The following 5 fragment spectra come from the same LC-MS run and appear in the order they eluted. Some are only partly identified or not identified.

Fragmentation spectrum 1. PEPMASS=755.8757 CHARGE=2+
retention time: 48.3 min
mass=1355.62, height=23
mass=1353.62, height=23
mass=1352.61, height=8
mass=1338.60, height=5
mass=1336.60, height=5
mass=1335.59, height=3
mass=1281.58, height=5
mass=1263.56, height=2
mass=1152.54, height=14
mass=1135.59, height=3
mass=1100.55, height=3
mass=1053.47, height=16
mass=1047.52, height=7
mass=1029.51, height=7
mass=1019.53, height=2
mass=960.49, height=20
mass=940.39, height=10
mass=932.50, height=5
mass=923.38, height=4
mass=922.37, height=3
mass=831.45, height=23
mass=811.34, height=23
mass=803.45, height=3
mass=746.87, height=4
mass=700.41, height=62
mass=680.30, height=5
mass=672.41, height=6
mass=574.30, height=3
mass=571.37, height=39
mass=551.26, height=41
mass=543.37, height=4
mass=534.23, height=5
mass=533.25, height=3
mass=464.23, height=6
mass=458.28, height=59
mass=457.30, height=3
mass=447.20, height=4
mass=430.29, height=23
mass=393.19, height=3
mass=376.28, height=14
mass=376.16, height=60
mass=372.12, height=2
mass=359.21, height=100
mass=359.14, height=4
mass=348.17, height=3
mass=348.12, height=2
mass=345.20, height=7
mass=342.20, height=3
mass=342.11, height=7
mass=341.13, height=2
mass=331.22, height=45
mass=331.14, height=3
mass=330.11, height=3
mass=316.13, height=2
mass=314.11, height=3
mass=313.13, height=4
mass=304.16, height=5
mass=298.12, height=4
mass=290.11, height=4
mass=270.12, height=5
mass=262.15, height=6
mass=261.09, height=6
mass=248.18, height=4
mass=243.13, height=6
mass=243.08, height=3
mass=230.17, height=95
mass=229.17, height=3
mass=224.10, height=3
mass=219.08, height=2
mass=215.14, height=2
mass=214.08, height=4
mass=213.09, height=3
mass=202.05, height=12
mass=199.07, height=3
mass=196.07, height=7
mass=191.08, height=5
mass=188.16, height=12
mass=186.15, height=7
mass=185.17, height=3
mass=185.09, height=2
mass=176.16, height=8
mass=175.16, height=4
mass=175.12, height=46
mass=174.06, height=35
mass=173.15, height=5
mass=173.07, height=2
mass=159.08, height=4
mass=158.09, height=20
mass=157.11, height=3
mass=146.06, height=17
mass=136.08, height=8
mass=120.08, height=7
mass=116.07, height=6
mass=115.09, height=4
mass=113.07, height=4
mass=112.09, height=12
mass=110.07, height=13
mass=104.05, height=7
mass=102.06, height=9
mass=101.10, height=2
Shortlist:
* (+229.16)-EVLEMESAW(+31.99)R, probability 0.90
Elemental formula: C62[13C]4H104N15[15N]O22S
Precursor error: +2.1 ppm
From protein: Plectin (Plec, Q9QXS1)
Ion assignments:
imm E: 102.06
imm M: 104.05
imm R-NH3: 112.09
y1-H2O+: 157.11
y1-NH3+: 158.09
int SA: 159.08
y1+: 175.12
int LE-CO: 215.14
whole tag: 230.17
int EM-H2O: 243.08
int LE: 243.13
int EM: 261.09
int AW(+31.99): 290.11
int MES-H2O: 330.11
a1+: 331.22
int VLE: 342.20
int MES: 348.12
b1+: 359.21
y2-NH3+: 376.16
y2+: 393.19
a2+: 430.29
y3-NH3+: 447.20
b2+: 458.28
y3+: 464.23
y4-H2O+: 533.25
y4-NH3+: 534.23
a3+: 543.37
y4+: 551.26
b3+: 571.37
a4+: 672.41
y5+: 680.30
b4+: 700.41
parent-H2O++: 746.87
a5+: 803.45
y6+: 811.34
b5+: 831.45
y7-H2O+: 922.37
y7-H2O+ M+1: 923.38
a6+: 932.50
y7+: 940.39
b6+: 960.49
a7+: 1019.53
b7-H2O+: 1029.51
b7+: 1047.52
y8+: 1053.47
b8-H2O+: 1100.55
y9+: 1152.54

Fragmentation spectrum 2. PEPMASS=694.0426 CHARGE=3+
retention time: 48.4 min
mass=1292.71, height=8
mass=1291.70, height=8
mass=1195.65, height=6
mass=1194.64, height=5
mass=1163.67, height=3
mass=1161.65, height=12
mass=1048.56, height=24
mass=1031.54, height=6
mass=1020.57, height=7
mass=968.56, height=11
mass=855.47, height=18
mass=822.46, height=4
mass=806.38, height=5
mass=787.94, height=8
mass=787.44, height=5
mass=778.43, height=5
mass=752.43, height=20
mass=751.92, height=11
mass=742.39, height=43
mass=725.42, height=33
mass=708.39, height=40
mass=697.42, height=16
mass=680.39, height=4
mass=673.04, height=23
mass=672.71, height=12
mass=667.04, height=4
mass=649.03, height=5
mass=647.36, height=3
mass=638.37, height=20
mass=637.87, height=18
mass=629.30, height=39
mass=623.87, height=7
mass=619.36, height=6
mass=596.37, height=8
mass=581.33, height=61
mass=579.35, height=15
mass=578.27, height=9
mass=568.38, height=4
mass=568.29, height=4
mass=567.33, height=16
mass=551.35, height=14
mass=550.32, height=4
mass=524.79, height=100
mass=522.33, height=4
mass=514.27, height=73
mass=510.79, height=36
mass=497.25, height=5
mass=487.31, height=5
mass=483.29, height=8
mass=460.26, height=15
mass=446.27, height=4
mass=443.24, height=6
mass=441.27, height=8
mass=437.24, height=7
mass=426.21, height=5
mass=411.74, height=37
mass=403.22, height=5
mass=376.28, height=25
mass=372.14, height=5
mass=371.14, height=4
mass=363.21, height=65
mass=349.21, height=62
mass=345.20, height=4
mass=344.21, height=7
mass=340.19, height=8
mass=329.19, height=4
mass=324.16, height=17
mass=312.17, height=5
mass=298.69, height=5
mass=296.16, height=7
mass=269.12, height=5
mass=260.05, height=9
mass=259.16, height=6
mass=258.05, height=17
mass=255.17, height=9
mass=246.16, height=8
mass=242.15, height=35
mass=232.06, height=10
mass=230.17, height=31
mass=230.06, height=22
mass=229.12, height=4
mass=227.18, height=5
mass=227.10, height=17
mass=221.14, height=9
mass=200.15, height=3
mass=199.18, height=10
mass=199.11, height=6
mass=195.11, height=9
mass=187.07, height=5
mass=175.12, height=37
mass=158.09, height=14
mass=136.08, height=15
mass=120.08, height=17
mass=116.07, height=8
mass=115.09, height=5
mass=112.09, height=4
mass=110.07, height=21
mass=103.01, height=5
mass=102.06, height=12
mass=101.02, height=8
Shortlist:
* (+229.16)-D(-18.01)RLEPPELILDANM(+15.99)AR, probability 0.75
Ion assignments:
imm E: 102.06
imm R-NH3: 112.09
y1-NH3+: 158.09
y1+: 175.12
whole tag: 230.17
b2++: 242.15
y2+: 246.16
b3++: 298.69
int EPP: 324.16
y3-CH4SO+: 329.19
int LEP: 340.19
b4++: 363.21
b5-NH3++: 403.22
b5++: 411.74
int LEPP: 437.24
y4-CH4SO+: 443.24
b6++: 460.26
b2+: 483.29
y5-CH4SO+: 514.27
b7++: 524.79
int PPELI: 550.32
a3+: 568.38
y5+: 578.27
b3-NH3+: 579.35
b8++: 581.33
b3+: 596.37
y6-CH4SO+: 629.30
b9++: 637.87
b9++ M+1: 638.37
parent-CH4SO+++: 672.71
parent-CH4SO+++ M+1: 673.04
a4+: 697.42
b4-NH3+: 708.39
b4+: 725.42
y7-CH4SO+: 742.39
b11++: 751.92
b11++ M+1: 752.43
b12-H2O++: 778.43
b12++: 787.44
b12++ M+1: 787.94
y7+: 806.38
b5+: 822.46
y8-CH4SO+: 855.47
y9-CH4SO+: 968.56
a7+: 1020.57
b7-NH3+: 1031.54
b7+: 1048.56
b8+: 1161.65
y11-CH4SO+: 1194.64
y11-CH4SO+ M+1: 1195.65
y12-CH4SO+: 1291.70
y12-CH4SO+ M+1: 1292.71

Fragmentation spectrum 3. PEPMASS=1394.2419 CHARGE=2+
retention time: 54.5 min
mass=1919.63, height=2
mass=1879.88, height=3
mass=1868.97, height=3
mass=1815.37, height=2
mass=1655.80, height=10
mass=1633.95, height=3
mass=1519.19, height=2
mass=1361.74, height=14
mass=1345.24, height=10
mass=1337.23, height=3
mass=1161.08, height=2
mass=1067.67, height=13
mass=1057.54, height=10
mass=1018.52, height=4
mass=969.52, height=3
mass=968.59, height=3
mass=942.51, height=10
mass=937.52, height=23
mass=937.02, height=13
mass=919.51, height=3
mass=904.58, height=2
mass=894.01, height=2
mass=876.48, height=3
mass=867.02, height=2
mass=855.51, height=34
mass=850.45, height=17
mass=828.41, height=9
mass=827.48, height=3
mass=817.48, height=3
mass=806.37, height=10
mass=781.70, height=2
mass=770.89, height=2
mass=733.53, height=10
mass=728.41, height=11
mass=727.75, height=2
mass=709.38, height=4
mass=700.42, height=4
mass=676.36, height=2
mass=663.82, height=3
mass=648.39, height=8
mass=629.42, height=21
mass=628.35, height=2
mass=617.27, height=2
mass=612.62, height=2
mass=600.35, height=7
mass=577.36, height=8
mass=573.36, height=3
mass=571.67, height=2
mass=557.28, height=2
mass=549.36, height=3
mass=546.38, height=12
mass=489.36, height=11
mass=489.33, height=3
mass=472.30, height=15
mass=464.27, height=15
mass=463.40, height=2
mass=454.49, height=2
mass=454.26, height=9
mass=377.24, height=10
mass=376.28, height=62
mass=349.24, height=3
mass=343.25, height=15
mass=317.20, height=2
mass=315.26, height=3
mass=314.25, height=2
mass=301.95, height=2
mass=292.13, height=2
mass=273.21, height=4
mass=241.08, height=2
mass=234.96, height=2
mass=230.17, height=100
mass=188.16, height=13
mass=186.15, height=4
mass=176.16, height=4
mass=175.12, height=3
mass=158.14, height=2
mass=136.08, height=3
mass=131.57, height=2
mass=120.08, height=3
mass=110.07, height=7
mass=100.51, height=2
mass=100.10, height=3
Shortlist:
* (+229.16)-FSIASDYRLEEDVLPEM(+15.99)GIK(+229.16) selected as M+1, probability 0.90
* (+229.16)-FSIASDYRLEEDVLP(+15.99)EMGIK(+229.16) selected as M+1, probability 0.10
The doubt is over which residue is modified.
Elemental formula: C119[13C]8H202N26[15N]2O39S
From protein: Serine (or cysteine) peptidase inhibitor, clade A, member 3K (Serpina3k, A0A0R4J0I1)
Ion assignments under the best match:
imm F: 120.08
imm Y: 136.08
whole tag: 230.17
a1+: 349.24
y1+: 376.28
b1+: 377.24
b2+: 464.27
y2+: 489.36
y3+: 546.38
a3+: 549.36
b3+: 577.36
y4-CH4SO+: 629.42
b4+: 648.39
b12++: 828.41
b6+: 850.45
y6-CH4SO+: 855.51
y6+: 919.51
y8-CH4SO+: 1067.67
parent-CH4SO++: 1361.74
b12+: 1655.80

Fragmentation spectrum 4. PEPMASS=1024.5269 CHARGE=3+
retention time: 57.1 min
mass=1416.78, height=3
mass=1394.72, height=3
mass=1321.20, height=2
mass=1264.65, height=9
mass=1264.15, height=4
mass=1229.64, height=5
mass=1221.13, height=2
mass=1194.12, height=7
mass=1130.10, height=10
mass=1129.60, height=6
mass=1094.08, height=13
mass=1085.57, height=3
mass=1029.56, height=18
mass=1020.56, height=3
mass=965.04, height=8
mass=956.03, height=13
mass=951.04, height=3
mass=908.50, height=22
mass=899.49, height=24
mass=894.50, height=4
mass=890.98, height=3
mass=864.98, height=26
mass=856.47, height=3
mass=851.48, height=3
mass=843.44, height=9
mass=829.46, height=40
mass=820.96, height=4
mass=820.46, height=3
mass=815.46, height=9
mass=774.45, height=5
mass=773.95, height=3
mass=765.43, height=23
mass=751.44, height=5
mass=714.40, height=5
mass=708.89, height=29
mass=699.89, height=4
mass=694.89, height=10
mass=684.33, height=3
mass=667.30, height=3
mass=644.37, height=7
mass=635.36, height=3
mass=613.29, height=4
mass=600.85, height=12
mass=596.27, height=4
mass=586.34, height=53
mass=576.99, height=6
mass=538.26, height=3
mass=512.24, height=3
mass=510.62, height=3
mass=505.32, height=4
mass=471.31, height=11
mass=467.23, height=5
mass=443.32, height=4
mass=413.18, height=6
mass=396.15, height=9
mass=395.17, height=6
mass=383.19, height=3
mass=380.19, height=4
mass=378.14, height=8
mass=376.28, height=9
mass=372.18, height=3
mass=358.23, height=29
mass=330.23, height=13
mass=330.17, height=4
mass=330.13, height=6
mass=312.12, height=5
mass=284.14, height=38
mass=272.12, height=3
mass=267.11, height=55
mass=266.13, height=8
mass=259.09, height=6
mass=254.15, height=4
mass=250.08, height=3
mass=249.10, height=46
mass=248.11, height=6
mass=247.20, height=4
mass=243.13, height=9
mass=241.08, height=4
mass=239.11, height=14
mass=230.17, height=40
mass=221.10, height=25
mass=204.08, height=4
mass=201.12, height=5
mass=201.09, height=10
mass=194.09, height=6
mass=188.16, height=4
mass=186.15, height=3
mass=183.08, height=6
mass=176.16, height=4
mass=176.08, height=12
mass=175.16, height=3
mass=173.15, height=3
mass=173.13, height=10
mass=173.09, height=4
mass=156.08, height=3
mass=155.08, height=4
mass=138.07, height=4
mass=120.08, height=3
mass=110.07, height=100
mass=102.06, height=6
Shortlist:
* (+229.16)-QIDQEK(+229.16)SELQASLEEAEASLEHE, probability 0.90
Elemental formula: C124[13C]8H213N31[15N]2O50
Precursor error: +7.8 ppm
From protein: Myosin-4 (Myh4, Q5SX39)
Specificity: one end was not made by the enzyme
Ion assignments:
imm E: 102.06
imm H: 110.07
int EA-CO: 173.09
int SL-CO: 173.13
int EA-H2O: 183.08
int EA: 201.09
int SL: 201.12
whole tag: 230.17
int EE-H2O: 241.08
int EL: 243.13
int EE: 259.09
y2-H2O+: 267.11
int AEA: 272.12
int EEA-H2O: 312.12
int EEA: 330.13
int SEL: 330.17
a1+: 330.23
b1+: 358.23
int LEE: 372.18
int LEH: 380.19
y3-H2O+: 396.15
a2+: 443.32
int SLEH: 467.23
b2+: 471.31
b3+: 586.34
y5-H2O+: 596.27
b6++: 600.85
b7-H2O++: 635.36
b7++: 644.37
y6-H2O+: 667.30
b8-H2O++: 699.89
b8++: 708.89
b4+: 714.40
b9++: 765.43
b10-H2O++: 820.46
b10-NH3++: 820.96
b10++: 829.46
b5+: 843.44
b11-NH3++: 856.47
b11++: 864.98
b12-H2O++: 899.49
b12++: 908.50
b13-H2O++: 956.03
b13++: 965.04
b14-H2O++: 1020.56
b14++: 1029.56
b15-NH3++: 1085.57
b15++: 1094.08
b16++: 1129.60
b16++ M+1: 1130.10
b17++: 1194.12
b18-NH3++: 1221.13
b18++: 1229.64
b19-H2O++: 1264.15
b19-NH3++: 1264.65
b8+: 1416.78

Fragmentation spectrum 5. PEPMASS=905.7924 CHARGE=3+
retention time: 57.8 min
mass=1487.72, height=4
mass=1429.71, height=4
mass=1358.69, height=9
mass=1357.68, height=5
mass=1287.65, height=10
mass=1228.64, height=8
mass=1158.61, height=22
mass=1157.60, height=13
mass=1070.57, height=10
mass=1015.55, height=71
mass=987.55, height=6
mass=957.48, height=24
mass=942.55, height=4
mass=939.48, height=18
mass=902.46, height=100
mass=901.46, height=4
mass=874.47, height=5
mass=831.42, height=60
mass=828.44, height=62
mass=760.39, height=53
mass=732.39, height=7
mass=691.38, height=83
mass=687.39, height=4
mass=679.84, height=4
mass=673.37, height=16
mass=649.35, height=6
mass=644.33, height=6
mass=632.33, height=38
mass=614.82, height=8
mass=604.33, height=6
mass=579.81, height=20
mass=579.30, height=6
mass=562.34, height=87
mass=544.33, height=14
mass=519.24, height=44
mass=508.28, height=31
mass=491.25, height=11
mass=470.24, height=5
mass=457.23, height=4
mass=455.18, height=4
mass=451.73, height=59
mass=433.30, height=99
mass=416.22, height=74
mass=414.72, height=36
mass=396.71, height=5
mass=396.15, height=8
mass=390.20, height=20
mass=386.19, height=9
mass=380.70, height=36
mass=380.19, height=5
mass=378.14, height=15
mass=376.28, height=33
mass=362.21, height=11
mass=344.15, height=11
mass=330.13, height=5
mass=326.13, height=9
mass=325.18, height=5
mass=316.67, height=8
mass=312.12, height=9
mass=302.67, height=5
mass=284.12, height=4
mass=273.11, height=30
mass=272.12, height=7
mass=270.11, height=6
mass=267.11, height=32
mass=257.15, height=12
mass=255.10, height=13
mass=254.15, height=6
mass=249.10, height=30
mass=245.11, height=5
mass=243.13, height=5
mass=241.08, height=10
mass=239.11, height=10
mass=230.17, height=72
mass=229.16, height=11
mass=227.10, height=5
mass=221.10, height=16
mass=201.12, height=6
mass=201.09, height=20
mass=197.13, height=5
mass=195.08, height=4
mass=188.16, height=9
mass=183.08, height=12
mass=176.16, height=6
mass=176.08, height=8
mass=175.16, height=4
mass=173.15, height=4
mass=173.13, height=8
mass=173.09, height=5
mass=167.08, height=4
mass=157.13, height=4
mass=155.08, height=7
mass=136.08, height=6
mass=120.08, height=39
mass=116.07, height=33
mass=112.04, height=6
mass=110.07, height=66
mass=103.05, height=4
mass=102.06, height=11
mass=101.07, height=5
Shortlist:
* (+229.16)-C(+57.02)ELQAALE(+14.02)EAEASLEHEEGK(+229.16), probability 0.45
* (+229.16)-C(+57.02)EIQAALE(+14.02)EAEASLEHEEGK(+229.16), probability 0.45
The I/L forms fit the peaks equally well.
Ion assignments under the best match:
imm Q: 101.07
imm E: 102.06
imm H: 110.07
int EA-CO: 173.09
int SL-CO: 173.13
int EA-H2O: 183.08
int EA: 201.09
int SL: 201.12
int LE(+14.02)-CO: 229.16
whole tag: 230.17
int EH-CO: 239.11
int EL: 243.13
int E(+14.02)E-CO: 245.11
int EH-H2O: 249.10
int E(+14.02)E-H2O: 255.10
int LE(+14.02): 257.15
int EH: 267.11
int AEA: 272.12
int E(+14.02)E: 273.11
int EAE-H2O: 312.12
int E(+14.02)EA-H2O: 326.13
int EAE: 330.13
int E(+14.02)EA: 344.15
a1+: 362.21
y1+: 376.28
int EHE-H2O: 378.14
int LEH: 380.19
int LE(+14.02)E: 386.19
b1+: 390.20
int EHE: 396.15
y5++: 414.72
y2+: 433.30
int ALE(+14.02)E: 457.23
y6-H2O++: 470.24
a2+: 491.25
b2+: 519.24
y3-H2O+: 544.33
y3+: 562.34
y8++: 579.30
a3+: 604.33
y9++: 614.82
b3+: 632.33
y4-H2O+: 673.37
y4+: 691.38
a4+: 732.39
b4+: 760.39
y5+: 828.44
b5+: 831.42
a6+: 874.47
b6+: 902.46
y6-H2O+: 939.48
y6+: 957.48
a7+: 987.55
b7+: 1015.55
y7+: 1070.57
y8+: 1157.60
b8+: 1158.61
y9+: 1228.64
b9+: 1287.65
y10+: 1357.68
b10+: 1358.69
b11+: 1487.72

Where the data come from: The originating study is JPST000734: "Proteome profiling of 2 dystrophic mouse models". Sample origin: Mus musculus. Sample conditions: strain: C57BL/6 background; material: tibialis anterior muscle; health: mixed: healthy and Duchenne muscular dystrophy models; time: 16 weeks of age; multiplexed genotypes: wild type, mdx, mdx52 (3 mice each); fraction: IEF fraction 30. Cleavage enzyme: trypsin. Tandem mass spectra were obtained on Q Exactive by means of HCD fragmentation.